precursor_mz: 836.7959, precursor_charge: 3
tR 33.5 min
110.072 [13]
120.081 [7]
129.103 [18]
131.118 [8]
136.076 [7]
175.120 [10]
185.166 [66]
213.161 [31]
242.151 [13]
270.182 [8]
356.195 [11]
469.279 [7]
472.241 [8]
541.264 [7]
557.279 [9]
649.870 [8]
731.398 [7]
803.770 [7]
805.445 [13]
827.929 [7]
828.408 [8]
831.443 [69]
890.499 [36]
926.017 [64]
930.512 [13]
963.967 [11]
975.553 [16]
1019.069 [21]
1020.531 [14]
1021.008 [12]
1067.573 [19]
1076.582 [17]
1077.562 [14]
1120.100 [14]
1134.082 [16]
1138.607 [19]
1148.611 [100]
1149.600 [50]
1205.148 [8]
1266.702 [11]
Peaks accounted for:
Imm-H	110.072
y1	175.120
a2	185.166
b2	213.161
internal-AGL	242.151
b3	270.182
b5	472.241
b6-H2O	541.264
y23 3+	803.770
y14 2+	805.445
y7	831.443
y16 2+	890.499
y17 2+	926.017
y8	930.512
y18 2+	975.553
y19 2+	1019.069
y9	1067.573
y20 2+	1076.582
y21 2+	1120.100
y10	1138.607
y22 2+	1148.611
y23 2+	1205.148
y11	1266.702
Call: VLGSDSVAGLTEIKAHVPMSEVLR [0.99]
Calculated monoisotopic mass: 2507.3418 Da | Error: +9.6 ppm | Explained intensity: 73% | Bond coverage: 15 of 23 | Stretches of unproven order: G9-L10, T11-I13, P18-L23

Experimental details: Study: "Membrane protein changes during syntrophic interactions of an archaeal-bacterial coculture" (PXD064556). Species in the dataset: Nitratidesulfovibrio vulgaris str. Hildenborough and Methanococcus maripaludis S2. Recorded for this sample: material: whole cells; medium: CCMA medium, anaerobic, 37 °C; time: stationary phase. The protease here was trypsin. The fragmentation method was HCD, and the measurements were made on Orbitrap Exploris 480.